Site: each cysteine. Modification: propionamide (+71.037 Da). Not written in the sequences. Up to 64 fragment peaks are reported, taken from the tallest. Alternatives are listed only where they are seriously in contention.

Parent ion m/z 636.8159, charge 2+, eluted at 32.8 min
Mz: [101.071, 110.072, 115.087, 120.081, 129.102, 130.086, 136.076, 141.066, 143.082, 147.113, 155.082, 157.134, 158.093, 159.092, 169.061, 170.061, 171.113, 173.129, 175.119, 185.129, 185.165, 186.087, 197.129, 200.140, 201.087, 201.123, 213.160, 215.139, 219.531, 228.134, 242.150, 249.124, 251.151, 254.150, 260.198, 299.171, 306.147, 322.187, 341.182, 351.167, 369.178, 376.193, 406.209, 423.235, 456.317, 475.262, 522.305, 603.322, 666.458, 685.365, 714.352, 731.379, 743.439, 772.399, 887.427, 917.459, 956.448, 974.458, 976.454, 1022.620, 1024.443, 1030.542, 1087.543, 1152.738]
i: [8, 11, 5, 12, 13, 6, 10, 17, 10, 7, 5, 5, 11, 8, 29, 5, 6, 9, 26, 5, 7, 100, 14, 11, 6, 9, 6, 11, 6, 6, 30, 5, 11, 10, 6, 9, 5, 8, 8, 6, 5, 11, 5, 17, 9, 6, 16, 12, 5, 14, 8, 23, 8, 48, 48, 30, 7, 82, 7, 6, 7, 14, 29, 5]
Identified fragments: imm F at 120.081, imm Y at 136.076, a2 at 158.093, b2-NH3 at 169.061, int(IS-CO) at 173.129, y1 at 175.119, b2 at 186.087, int(NI-CO) at 200.140, int(IS) at 201.123, int(NI) at 228.134, int(TF) at 249.124, b3 at 299.171, y2 at 322.187, b4-NH3 at 369.178, y3-NH3 at 406.209, y3 at 423.235, y4 at 522.305, y5 at 685.365, y6 at 772.399, y7 at 887.427, y8-H2O at 956.448, y8 at 974.458, y9 at 1087.543
First choice: ANISDSYVTFR
ID confidence: possible
Also possible: ANLSDSYVTFR, possible
Leucine and isoleucine cannot be told apart here.
Observed mass: 1271.617 Da

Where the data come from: The enzyme used for digestion was trypsin. Measured on Q Exactive.